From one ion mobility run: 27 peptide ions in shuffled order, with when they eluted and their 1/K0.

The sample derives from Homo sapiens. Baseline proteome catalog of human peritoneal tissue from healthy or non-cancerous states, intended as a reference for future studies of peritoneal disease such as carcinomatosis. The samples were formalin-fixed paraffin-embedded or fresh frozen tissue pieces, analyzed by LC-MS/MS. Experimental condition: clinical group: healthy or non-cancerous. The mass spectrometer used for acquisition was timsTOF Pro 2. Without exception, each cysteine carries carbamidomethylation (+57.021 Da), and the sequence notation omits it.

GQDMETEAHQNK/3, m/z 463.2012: 4.5 min, 1/K0 0.749
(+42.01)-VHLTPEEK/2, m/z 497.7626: 14.0 min, 1/K0 0.859
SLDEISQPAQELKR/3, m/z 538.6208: 17.7 min, 1/K0 0.795
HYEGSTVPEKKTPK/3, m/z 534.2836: 5.2 min, 1/K0 0.849
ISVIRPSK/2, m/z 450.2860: 9.5 min, 1/K0 0.790
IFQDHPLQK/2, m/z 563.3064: 11.2 min, 1/K0 0.893
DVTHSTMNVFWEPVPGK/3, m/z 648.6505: 41.6 min, 1/K0 0.884
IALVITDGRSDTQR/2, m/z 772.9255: 17.8 min, 1/K0 1.040
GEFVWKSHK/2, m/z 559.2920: 10.1 min, 1/K0 0.848
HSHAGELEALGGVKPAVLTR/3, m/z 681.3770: 42.2 min, 1/K0 0.994
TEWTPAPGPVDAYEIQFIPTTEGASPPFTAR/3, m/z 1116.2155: 38.1 min, 1/K0 1.203
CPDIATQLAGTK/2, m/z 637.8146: 18.3 min, 1/K0 0.909
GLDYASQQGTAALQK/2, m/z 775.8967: 15.7 min, 1/K0 1.002
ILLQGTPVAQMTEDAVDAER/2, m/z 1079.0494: 41.5 min, 1/K0 1.179
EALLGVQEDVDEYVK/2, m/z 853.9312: 31.5 min, 1/K0 1.096
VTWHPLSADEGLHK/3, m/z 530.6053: 18.0 min, 1/K0 0.789
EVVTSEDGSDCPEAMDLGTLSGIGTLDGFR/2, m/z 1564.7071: 36.8 min, 1/K0 1.302
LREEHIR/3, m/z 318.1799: 5.5 min, 1/K0 0.656
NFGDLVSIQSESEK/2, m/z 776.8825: 26.5 min, 1/K0 1.013
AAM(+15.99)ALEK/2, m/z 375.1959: 4.3 min, 1/K0 0.701
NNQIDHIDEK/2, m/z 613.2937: 7.8 min, 1/K0 0.914
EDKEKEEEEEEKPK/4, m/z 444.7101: 3.8 min, 1/K0 0.732
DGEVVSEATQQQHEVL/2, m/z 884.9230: 22.3 min, 1/K0 1.074
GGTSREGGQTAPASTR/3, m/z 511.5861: 4.1 min, 1/K0 0.757
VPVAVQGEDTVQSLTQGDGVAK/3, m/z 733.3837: 23.2 min, 1/K0 0.937
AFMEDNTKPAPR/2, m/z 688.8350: 10.0 min, 1/K0 0.985
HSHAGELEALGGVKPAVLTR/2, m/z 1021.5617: 42.2 min, 1/K0 1.267